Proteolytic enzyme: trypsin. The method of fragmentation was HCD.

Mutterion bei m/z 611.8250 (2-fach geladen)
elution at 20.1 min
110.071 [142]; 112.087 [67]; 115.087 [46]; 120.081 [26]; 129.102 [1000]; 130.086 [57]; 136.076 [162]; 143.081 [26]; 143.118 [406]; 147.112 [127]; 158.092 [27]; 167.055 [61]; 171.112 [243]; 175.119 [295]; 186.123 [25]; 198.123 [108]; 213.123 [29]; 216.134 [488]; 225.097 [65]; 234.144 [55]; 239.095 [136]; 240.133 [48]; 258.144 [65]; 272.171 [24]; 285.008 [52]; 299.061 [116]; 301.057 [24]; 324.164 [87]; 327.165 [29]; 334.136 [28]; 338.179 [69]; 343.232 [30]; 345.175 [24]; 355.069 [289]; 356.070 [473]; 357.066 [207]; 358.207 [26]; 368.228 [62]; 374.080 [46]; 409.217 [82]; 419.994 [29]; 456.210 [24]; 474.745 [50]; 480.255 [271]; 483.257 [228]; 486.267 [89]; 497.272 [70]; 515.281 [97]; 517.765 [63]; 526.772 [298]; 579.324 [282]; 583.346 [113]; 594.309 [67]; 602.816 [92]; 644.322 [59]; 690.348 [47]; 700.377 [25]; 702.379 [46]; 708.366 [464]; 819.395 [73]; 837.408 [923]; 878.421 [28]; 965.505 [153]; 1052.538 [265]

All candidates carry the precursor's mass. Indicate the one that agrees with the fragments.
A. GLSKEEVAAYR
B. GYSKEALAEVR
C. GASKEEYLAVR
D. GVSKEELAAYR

Which one? A, GLSKEEVAAYR. Compare the matched b and y ions: 15 for A, 1 for B, 2 for C and 4 for D.

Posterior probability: 0.99
Ion assignments: [(175.119, "y1 +R"), (338.179, "y2 +Y"), (409.217, "y3 +A"), (480.255, "y4 +A"), (579.324, "y5 +V"), (708.366, "y6 +E"), (837.408, "y7 +E"), (965.505, "y8 +K"), (483.257, "y8^2+"), (1052.538, "y9 +S"), (526.772, "y9^2+"), (171.112, "b2 +GL"), (258.144, "b3 +S"), (515.281, "b5 +KE"), (644.322, "b6 +E"), (158.092, "y1-NH3"), (690.348, "y6-H2O"), (819.395, "y7-H2O"), (474.745, "y8-NH3^2+"), (517.765, "y9-H2O^2+"), (240.133, "b3-H2O"), (368.228, "b4-H2O"), (497.272, "b5-H2O"), (143.118, "a2"), (602.816, "prec-H2O^2+"), (115.087, "AA-CO internal"), (143.081, "AA internal"), (198.123, "SK-H2O internal"), (216.134, "SK internal"), (327.165, "SKE-H2O internal"), (345.175, "SKE internal"), (112.087, "R-NH3 immonium"), (136.076, "Y immonium")]